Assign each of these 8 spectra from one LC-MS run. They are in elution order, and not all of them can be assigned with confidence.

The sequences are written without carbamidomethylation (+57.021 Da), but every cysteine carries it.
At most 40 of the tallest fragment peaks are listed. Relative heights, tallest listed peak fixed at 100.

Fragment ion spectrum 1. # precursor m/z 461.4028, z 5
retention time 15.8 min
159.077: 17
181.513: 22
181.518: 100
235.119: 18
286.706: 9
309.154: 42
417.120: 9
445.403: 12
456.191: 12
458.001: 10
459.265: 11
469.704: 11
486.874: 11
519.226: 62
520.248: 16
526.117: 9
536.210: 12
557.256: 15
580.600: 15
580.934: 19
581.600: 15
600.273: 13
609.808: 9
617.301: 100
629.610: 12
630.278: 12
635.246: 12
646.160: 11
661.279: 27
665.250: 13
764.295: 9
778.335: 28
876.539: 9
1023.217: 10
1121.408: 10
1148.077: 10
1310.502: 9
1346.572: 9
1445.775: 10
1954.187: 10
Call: GTNSGM[+15.9949]ALPHADDEHHPGSNSR
Reliability: 90%
What each peak is:
159.077: 17 b2
181.513: 22 n/a
181.518: 100 n/a
235.119: 18 internal PH
286.706: 9 n/a
309.154: 42 y6++
417.120: 9 n/a
445.403: 12 n/a
456.191: 12 n/a
458.001: 10 parent-NH3^5
459.265: 11 n/a
469.704: 11 n/a
486.874: 11 y13+++
519.226: 62 y14+++
520.248: 16 y5
526.117: 9 n/a
536.210: 12 internal PHADD
557.256: 15 n/a
580.600: 15 y16+++
580.934: 19 y16+++ iso1
581.600: 15 n/a
600.273: 13 y6-NH3
609.808: 9 n/a
617.301: 100 y6
629.610: 12 y17+++
630.278: 12 n/a
635.246: 12 b7
646.160: 11 n/a
661.279: 27 y12++
665.250: 13 internal PHADDE
764.295: 9 n/a
778.335: 28 y14++
876.539: 9 n/a
1023.217: 10 n/a
1121.408: 10 n/a
1148.077: 10 n/a
1310.502: 9 n/a
1346.572: 9 n/a
1445.775: 10 n/a
1954.187: 10 n/a

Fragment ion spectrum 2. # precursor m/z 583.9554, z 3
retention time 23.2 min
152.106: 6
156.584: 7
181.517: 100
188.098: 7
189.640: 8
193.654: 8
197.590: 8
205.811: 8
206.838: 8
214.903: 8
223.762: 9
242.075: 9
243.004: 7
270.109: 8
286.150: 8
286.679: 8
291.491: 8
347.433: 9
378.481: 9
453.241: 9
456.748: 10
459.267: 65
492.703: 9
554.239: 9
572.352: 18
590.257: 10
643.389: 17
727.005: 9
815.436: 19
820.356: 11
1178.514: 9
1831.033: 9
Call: ASTPHAADSPGDALGQVR
Reliability: 90%
What each peak is:
152.106: 6 n/a
156.584: 7 n/a
181.517: 100 n/a
188.098: 7 n/a
189.640: 8 n/a
193.654: 8 n/a
197.590: 8 n/a
205.811: 8 n/a
206.838: 8 n/a
214.903: 8 n/a
223.762: 9 n/a
242.075: 9 n/a
243.004: 7 n/a
270.109: 8 internal PGD
286.150: 8 n/a
286.679: 8 y5++
291.491: 8 n/a
347.433: 9 n/a
378.481: 9 n/a
453.241: 9 n/a
456.748: 10 y9++
459.267: 65 y4
492.703: 9 n/a
554.239: 9 b12++
572.352: 18 y5
590.257: 10 n/a
643.389: 17 y6
727.005: 9 n/a
815.436: 19 y8
820.356: 11 b9-H2O
1178.514: 9 b13
1831.033: 9 n/a

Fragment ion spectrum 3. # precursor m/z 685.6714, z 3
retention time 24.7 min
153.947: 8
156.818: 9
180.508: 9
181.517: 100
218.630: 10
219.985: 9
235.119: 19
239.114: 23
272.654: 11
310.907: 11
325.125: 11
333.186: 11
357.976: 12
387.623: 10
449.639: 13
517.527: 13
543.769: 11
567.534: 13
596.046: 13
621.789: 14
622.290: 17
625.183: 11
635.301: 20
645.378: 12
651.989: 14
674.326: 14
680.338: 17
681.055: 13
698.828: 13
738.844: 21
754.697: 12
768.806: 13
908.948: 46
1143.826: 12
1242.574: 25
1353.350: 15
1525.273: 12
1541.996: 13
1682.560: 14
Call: THGLAVPHPDGGHYCIAPR
Reliability: 60%
What each peak is:
153.947: 8 n/a
156.818: 9 n/a
180.508: 9 n/a
181.517: 100 n/a
218.630: 10 n/a
219.985: 9 n/a
235.119: 19 n/a
239.114: 23 b2
272.654: 11 n/a
310.907: 11 n/a
325.125: 11 n/a
333.186: 11 n/a
357.976: 12 n/a
387.623: 10 n/a
449.639: 13 n/a
517.527: 13 n/a
543.769: 11 n/a
567.534: 13 n/a
596.046: 13 n/a
621.789: 14 y11++
622.290: 17 y11++ iso1
625.183: 11 n/a
635.301: 20 n/a
645.378: 12 n/a
651.989: 14 y18+++
674.326: 14 n/a
680.338: 17 n/a
681.055: 13 n/a
698.828: 13 n/a
738.844: 21 y13++
754.697: 12 n/a
768.806: 13 n/a
908.948: 46 y17++
1143.826: 12 n/a
1242.574: 25 y11
1353.350: 15 n/a
1525.273: 12 n/a
1541.996: 13 n/a
1682.560: 14 n/a

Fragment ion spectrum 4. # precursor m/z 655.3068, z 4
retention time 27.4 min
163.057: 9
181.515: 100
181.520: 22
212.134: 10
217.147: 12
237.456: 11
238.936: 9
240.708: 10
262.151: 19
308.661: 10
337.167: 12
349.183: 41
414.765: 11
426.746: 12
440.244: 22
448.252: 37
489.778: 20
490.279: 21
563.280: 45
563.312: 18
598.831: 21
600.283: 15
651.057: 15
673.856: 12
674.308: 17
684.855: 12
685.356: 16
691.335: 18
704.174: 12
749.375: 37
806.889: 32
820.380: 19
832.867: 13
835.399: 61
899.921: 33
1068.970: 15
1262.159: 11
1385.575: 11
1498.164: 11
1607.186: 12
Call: RLTGAVGSHVFADGEDGEEQDVSSR
Reliability: 99%
What each peak is:
163.057: 9 n/a
181.515: 100 n/a
181.520: 22 n/a
212.134: 10 n/a
217.147: 12 n/a
237.456: 11 n/a
238.936: 9 n/a
240.708: 10 n/a
262.151: 19 y2
308.661: 10 n/a
337.167: 12 y6-H2O++
349.183: 41 y3
414.765: 11 n/a
426.746: 12 n/a
440.244: 22 b9++
448.252: 37 y4
489.778: 20 b10++
490.279: 21 b10++ iso1
563.280: 45 y5
563.312: 18 b11++
598.831: 21 b12++
600.283: 15 b18+++
651.057: 15 parent-NH3++++
673.856: 12 n/a
674.308: 17 y6-NH3
684.855: 12 b14++
685.356: 16 b14++ iso1
691.335: 18 y6
704.174: 12 n/a
749.375: 37 b15++
806.889: 32 b16++
820.380: 19 y7
832.867: 13 n/a
835.399: 61 b17++
899.921: 33 b18++
1068.970: 15 n/a
1262.159: 11 n/a
1385.575: 11 n/a
1498.164: 11 n/a
1607.186: 12 n/a

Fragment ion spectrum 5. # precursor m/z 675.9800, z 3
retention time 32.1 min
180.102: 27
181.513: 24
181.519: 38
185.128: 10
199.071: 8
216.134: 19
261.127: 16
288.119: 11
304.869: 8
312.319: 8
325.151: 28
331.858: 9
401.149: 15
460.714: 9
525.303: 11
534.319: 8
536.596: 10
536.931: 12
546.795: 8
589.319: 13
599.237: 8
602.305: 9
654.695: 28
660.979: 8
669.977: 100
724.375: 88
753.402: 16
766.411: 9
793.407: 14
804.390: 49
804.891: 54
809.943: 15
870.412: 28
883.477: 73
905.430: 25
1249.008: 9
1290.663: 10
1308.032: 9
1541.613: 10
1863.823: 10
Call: ESAMCPDADKKAFEDIAK
Reliability: 90%
What each peak is:
180.102: 27 n/a
181.513: 24 n/a
181.519: 38 n/a
185.128: 10 n/a
199.071: 8 b2-H2O
216.134: 19 n/a
261.127: 16 n/a
288.119: 11 b3
304.869: 8 n/a
312.319: 8 n/a
325.151: 28 n/a
331.858: 9 n/a
401.149: 15 b4-H2O
460.714: 9 n/a
525.303: 11 y9++
534.319: 8 n/a
536.596: 10 n/a
536.931: 12 n/a
546.795: 8 n/a
589.319: 13 n/a
599.237: 8 n/a
602.305: 9 n/a
654.695: 28 n/a
660.979: 8 n/a
669.977: 100 parent-H2O+++
724.375: 88 y13++
753.402: 16 n/a
766.411: 9 n/a
793.407: 14 y7
804.390: 49 y14++
804.891: 54 y14++ iso1
809.943: 15 n/a
870.412: 28 n/a
883.477: 73 n/a
905.430: 25 y16++
1249.008: 9 n/a
1290.663: 10 n/a
1308.032: 9 n/a
1541.613: 10 n/a
1863.823: 10 n/a

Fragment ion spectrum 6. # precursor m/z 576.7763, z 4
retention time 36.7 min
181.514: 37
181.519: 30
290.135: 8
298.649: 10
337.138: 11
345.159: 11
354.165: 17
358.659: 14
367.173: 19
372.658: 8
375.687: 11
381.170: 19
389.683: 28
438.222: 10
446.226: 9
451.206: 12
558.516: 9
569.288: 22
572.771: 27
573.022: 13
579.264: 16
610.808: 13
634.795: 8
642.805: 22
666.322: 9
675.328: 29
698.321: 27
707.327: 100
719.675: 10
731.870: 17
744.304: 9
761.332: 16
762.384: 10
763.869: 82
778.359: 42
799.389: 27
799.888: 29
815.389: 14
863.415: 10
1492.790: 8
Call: GGQHAQQAIEM[+15.9949]YVARDEWAK
Reliability: 90%
What each peak is:
181.514: 37 n/a
181.519: 30 n/a
290.135: 8 b6++
298.649: 10 n/a
337.138: 11 n/a
345.159: 11 b7-H2O++
354.165: 17 b7++
358.659: 14 n/a
367.173: 19 n/a
372.658: 8 n/a
375.687: 11 n/a
381.170: 19 b8-NH3++
389.683: 28 b8++
438.222: 10 y7++
446.226: 9 b9++
451.206: 12 b5
558.516: 9 n/a
569.288: 22 y9++
572.771: 27 n/a
573.022: 13 n/a
579.264: 16 b6
610.808: 13 y10-CH4SO++
634.795: 8 n/a
642.805: 22 y10++
666.322: 9 n/a
675.328: 29 n/a
698.321: 27 y11-H2O++
707.327: 100 b7
719.675: 10 n/a
731.870: 17 y12-CH4SO++
744.304: 9 n/a
761.332: 16 b8-NH3
762.384: 10 n/a
763.869: 82 y12++
778.359: 42 b8
799.389: 27 y13++
799.888: 29 y13++ iso1
815.389: 14 n/a
863.415: 10 y14++
1492.790: 8 n/a

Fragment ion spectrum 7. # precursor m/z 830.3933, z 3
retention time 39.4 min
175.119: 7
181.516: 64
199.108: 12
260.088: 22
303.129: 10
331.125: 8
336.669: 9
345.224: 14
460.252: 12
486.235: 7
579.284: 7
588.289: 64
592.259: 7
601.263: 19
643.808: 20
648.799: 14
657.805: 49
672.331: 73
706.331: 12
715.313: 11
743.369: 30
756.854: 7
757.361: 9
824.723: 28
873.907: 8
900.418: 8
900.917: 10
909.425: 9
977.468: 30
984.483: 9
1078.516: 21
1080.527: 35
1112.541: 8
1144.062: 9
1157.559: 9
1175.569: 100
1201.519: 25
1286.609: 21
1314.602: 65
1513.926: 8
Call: SDGAGGGGRPSTSNLPTFSAPDDVAR
Reliability: 99%
What each peak is:
175.119: 7 y1
181.516: 64 n/a
199.108: 12 internal PT
260.088: 22 b3
303.129: 10 a4
331.125: 8 b4
336.669: 9 y6++
345.224: 14 y3
460.252: 12 y4
486.235: 7 n/a
579.284: 7 y11-H2O++
588.289: 64 y11++
592.259: 7 b14-H2O++
601.263: 19 b14++
643.808: 20 n/a
648.799: 14 b15-H2O++
657.805: 49 b15++
672.331: 73 y6
706.331: 12 b16++
715.313: 11 b9
743.369: 30 y7
756.854: 7 b17++
757.361: 9 b17++ iso1
824.723: 28 parent-NH3+++
873.907: 8 b19++
900.418: 8 b20-H2O++
900.917: 10 b20-NH3++
909.425: 9 b20++
977.468: 30 y9
984.483: 9 n/a
1078.516: 21 y10
1080.527: 35 n/a
1112.541: 8 n/a
1144.062: 9 y24++
1157.559: 9 y11-H2O
1175.569: 100 y11
1201.519: 25 b14
1286.609: 21 a15
1314.602: 65 b15
1513.926: 8 n/a

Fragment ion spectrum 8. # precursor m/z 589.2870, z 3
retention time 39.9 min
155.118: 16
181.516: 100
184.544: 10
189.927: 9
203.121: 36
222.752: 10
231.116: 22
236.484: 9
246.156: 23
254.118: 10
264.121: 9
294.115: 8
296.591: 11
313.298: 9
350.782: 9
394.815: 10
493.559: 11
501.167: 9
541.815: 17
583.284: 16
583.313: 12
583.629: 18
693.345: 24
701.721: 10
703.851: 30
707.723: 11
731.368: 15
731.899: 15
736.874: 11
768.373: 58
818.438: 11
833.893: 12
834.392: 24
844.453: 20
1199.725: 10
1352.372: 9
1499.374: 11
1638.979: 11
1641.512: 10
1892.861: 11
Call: VMESMSEKLEQLDAR
Reliability: 90%
What each peak is:
155.118: 16 n/a
181.516: 100 n/a
184.544: 10 n/a
189.927: 9 n/a
203.121: 36 a2
222.752: 10 n/a
231.116: 22 b2
236.484: 9 n/a
246.156: 23 y2
254.118: 10 n/a
264.121: 9 n/a
294.115: 8 n/a
296.591: 11 n/a
313.298: 9 n/a
350.782: 9 n/a
394.815: 10 n/a
493.559: 11 n/a
501.167: 9 n/a
541.815: 17 n/a
583.284: 16 parent-H2O+++
583.313: 12 n/a
583.629: 18 n/a
693.345: 24 n/a
701.721: 10 n/a
703.851: 30 y12++
707.723: 11 n/a
731.368: 15 y6
731.899: 15 n/a
736.874: 11 n/a
768.373: 58 y13++
818.438: 11 n/a
833.893: 12 y14++
834.392: 24 y14++ iso1
844.453: 20 y7
1199.725: 10 n/a
1352.372: 9 n/a
1499.374: 11 n/a
1638.979: 11 n/a
1641.512: 10 n/a
1892.861: 11 n/a

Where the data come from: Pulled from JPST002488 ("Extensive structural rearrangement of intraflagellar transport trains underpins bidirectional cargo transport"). The sample analysed here came from Chlamydomonas reinhardtii. Cleaved with trypsin. MS instrument: Orbitrap Eclipse.